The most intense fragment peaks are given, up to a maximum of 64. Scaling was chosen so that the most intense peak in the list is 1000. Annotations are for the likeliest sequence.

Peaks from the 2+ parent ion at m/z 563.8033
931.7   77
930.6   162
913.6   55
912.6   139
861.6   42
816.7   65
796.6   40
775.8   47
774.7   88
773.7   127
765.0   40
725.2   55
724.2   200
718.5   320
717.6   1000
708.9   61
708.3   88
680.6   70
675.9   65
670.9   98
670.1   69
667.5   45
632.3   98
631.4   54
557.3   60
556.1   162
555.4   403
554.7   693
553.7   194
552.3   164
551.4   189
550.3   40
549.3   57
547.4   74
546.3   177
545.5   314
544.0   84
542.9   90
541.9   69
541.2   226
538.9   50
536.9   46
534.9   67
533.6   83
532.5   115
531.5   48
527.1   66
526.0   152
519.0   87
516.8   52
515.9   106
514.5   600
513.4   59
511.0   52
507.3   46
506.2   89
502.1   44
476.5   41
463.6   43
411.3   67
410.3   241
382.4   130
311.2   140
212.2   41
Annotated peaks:
ion	m/z
y4	506.2
y6	717.6
y7	816.7
y8	930.6
y9^2+	514.5
b3	311.2
b4	410.3
a4	382.4
precursor-18^2+	554.7
b4 iso1	411.3
y8 iso1	931.7
Proposed peptides:
- VPNVPNPAYR (firm, 99%)
Formula: C51H79N15O14
Intensity explained: 38%
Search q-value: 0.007
Measured neutral mass: 1125.592 Da
Residues whose order the peaks leave open: P5-N6, P7-R10

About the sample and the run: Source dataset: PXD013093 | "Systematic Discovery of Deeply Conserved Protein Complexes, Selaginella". Organism of origin: Selaginella moellendorffii. Sample details: run type: fraction series; material: green tissue; extract: native protein extract, size exclusion chromatography; fraction: SEC fraction 26. Proteolysis was carried out with trypsin. Instrument = Orbitrap Fusion Lumos. MS2 resolution: low (0.5 m/z tolerance).